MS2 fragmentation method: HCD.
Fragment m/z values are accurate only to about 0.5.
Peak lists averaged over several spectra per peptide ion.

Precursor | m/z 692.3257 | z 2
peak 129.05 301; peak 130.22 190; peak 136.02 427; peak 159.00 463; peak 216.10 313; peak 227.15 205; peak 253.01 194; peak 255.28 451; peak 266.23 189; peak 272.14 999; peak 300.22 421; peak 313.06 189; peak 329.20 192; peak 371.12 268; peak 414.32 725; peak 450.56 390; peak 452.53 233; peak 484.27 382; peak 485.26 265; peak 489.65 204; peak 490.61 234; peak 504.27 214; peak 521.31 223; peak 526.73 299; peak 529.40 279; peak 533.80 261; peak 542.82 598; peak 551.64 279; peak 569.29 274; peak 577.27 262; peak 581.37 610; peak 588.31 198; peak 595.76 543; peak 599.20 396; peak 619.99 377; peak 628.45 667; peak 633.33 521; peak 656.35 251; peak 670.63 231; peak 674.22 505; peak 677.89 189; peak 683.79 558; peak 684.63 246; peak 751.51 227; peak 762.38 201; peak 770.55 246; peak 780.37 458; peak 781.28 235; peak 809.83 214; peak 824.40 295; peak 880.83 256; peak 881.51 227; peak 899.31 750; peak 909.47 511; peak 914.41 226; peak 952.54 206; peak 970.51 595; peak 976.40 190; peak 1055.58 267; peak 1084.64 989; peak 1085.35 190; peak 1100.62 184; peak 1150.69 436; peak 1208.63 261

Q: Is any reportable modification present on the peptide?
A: No modifications to list.

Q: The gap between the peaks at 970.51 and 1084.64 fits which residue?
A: The spacing of 114.13 matches asparagine (N), whose residue mass is 114.04.

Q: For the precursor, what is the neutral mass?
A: Applying (m/z − 1.00728) × 2 yields 1382.637 Da.

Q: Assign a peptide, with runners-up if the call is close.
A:
1. WLNAHEEGYHK | 0.99

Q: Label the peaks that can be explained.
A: y(4) = 504.27; y(5) +E = 633.33; y(6) +E = 762.38; y(7) +H = 899.31; y(7)^2+ = 450.56; y(8) +A = 970.51; y(9) +N = 1084.64; y(9)^2+ = 542.82; y(10)^2+ +L = 599.20; b(2) +WL = 300.22; b(3) +N = 414.32; b(4) +A = 485.26; b(6) +HE = 751.51; b(9) +EGY = 1100.62; y(2)-18 = 266.23; a(2) = 272.14; imm(Y) = 136.02

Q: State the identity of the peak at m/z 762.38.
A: Ion y(6) is the peak at m/z 762.38: the last 6 residues (EEGYHK), charge 1+.

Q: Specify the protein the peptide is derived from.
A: L-asparagine permease (ansP, P77610), residues 18 to 28.

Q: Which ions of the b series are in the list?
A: b2, b3, b4, b6 and b9.